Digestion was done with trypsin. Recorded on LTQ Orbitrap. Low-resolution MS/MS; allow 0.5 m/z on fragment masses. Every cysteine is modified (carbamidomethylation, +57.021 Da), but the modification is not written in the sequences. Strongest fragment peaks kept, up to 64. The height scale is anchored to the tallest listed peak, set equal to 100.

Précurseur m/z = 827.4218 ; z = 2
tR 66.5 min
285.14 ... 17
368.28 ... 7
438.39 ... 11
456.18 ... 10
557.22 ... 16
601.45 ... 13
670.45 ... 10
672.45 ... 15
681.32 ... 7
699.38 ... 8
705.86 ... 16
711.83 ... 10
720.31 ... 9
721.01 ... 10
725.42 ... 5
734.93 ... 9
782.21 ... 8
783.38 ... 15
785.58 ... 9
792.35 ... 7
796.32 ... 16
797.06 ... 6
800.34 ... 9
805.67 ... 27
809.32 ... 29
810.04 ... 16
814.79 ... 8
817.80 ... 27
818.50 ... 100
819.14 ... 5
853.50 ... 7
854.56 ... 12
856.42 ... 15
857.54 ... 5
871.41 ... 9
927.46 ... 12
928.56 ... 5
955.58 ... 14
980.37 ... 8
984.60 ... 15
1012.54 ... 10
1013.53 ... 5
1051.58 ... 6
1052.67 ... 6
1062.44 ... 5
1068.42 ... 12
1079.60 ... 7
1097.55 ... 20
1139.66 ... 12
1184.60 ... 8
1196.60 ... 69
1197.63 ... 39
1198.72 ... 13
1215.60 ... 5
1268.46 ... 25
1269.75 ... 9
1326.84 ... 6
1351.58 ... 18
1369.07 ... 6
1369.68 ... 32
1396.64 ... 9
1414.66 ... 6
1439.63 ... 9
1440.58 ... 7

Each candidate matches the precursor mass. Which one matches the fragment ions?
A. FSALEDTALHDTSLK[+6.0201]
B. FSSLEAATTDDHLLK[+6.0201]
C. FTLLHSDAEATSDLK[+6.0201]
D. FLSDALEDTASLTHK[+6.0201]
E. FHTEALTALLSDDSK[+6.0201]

E
Matched b and y ions by option: 1 for A, 1 for B, 3 for C, 0 for D and 17 for E.

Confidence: secure, 99%
Peak labels: 285.14 b2+, 368.28 b3-H2O+, 557.22 y5+, 670.45 y6+, 681.32 b6-H2O+, 699.38 b6+, 782.21 b7-H2O+, 783.38 y7+, 800.34 b7+, 818.50 precursor-H2O++, 853.50 b8-H2O+, 854.56 y8+, 871.41 b8+, 955.58 y9+, 984.60 b9+, 1051.58 y10-NH3+, 1068.42 y10+, 1079.60 b10-H2O+, 1097.55 b10+, 1139.66 y11+, 1184.60 b11+, 1268.46 y12+, 1369.68 y13+, 1396.64 b13-H2O+, 1414.66 b13+